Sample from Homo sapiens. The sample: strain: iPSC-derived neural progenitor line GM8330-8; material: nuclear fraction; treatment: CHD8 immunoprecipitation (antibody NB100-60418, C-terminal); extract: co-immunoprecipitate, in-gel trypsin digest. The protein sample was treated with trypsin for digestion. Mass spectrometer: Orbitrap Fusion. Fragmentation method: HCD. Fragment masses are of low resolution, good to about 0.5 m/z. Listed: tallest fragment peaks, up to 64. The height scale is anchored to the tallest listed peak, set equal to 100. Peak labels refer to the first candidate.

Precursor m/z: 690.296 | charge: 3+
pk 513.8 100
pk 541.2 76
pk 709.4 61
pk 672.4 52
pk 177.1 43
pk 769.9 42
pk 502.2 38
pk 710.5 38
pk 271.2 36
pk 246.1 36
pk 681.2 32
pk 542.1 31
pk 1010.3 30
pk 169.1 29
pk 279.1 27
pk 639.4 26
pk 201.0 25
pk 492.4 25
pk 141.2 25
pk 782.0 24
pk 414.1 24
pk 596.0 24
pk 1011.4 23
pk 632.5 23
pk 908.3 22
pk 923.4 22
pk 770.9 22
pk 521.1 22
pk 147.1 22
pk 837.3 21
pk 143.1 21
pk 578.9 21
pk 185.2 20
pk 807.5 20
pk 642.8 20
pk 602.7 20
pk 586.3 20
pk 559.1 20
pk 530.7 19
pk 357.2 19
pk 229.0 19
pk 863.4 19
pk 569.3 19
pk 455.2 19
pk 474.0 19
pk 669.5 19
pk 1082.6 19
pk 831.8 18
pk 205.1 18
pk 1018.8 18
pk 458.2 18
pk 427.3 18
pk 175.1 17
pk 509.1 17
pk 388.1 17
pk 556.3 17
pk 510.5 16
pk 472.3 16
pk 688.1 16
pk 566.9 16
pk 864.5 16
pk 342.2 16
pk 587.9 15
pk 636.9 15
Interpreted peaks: 175.1 is y1 | 246.1 is b2 | 271.2 is y5-H3PO4++ | 342.2 is y2 | 357.2 is y3-H3PO4 | 455.2 is y3 | 541.2 is y5-H3PO4 | 556.3 is b4 | 639.4 is y5 | 709.4 is y7-H3PO4 | 782.0 is y15-H3PO4++ | 807.5 is y7 | 863.4 is y16-H3PO4++
Possible identities:
* MNYM[Oxidation]QNHQAGAPAPSLS[Phospho]R, probability 85%
* MNYM[Oxidation]QNHQAGAPAPS[Phospho]LSR, probability 10%
Localization is not certain.
Molecular formula: C82H130N27O30PS2
Intensity explained: 24%
Bonds covered: 7 of 17
From protein: Chromodomain-helicase-DNA-binding protein 8 (CHD8, Q9HCK8)
Location: 1962-1979
Taxon: Homo sapiens
Precursor neutral mass: 2067.866 Da
Order taken from the database: M1-N2, Y3-M4, Q5-A11, P12-A13, P14-S15